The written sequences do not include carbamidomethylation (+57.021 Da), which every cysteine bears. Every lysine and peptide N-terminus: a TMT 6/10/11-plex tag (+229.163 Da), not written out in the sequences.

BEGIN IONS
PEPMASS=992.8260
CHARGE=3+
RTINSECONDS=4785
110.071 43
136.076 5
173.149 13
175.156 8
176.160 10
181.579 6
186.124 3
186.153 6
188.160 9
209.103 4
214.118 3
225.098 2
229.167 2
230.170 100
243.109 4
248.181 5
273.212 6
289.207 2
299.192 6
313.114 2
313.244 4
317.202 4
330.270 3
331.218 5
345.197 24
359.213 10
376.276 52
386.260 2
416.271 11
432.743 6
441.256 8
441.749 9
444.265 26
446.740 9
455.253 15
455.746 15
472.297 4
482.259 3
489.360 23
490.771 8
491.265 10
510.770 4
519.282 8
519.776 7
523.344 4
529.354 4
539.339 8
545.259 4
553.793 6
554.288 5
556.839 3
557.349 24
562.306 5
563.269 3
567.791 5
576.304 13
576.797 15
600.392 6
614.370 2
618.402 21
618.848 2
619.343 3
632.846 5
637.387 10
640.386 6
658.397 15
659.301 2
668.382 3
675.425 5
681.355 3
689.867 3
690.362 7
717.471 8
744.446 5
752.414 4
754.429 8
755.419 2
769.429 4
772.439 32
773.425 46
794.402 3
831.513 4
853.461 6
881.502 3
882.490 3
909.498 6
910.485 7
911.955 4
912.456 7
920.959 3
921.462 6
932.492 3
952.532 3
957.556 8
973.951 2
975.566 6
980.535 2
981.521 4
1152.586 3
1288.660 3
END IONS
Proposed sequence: DVITNHAGNINVNS[Phospho]ENGSNVEIK
Conf.: about even, 60%
Next best: DVITNHAGNINVNSENGS[Phospho]NVEIK (less likely, 30%)
Precursor neutral mass: 2975.456 Da
Annotated peaks (first sequence): 110.07 = imm H, 186.12 = int(NV-CO), 209.10 = int(HA), 214.12 = int(NV), 230.17 = tag ion, 243.11 = int(AGN), 317.20 = a1, 345.20 = b1, 376.28 = y1, 416.27 = a2, 444.27 = b2, 446.74 = b6-NH3^2, 455.25 = b6^2, 482.26 = b7-NH3^2, 489.36 = y2, 490.77 = b7^2, 510.77 = b8-NH3^2, 519.28 = b8^2, 529.35 = a3, 539.34 = b3-H2O, 557.35 = b3, 567.79 = b9-NH3^2, 576.30 = b9^2, 600.39 = y3-H2O, 618.40 = y3, 632.85 = b10^2, 640.39 = b4-H2O, 658.40 = b4, 681.36 = b11-NH3^2, 689.87 = b11^2, 717.47 = y4, 744.45 = a5, 754.43 = b5-H2O, 755.42 = b5-NH3, 772.44 = b5, 831.51 = y5, 881.50 = a6, 909.50 = b6, 957.56 = y7-H2O, 975.57 = y7, 980.54 = b7

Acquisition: Sample origin: Plasmodium falciparum 3D7. Experimental condition: strain: 3D7 DiCre PP7-HA:loxP; material: schizonts (saponin-lysed parasite pellet); medium: RPMI 1640 with Albumax II in human erythrocytes; extract: SMOAC phosphopeptide enrichment, basic reversed-phase fractionation; tmt channels: vehicle (DMSO) vs rapamycin-induced PP7 disruption, 5 each; fraction: fraction 4. The digest was prepared with trypsin. Fragmentation by HCD; spectra measured on Orbitrap Eclipse.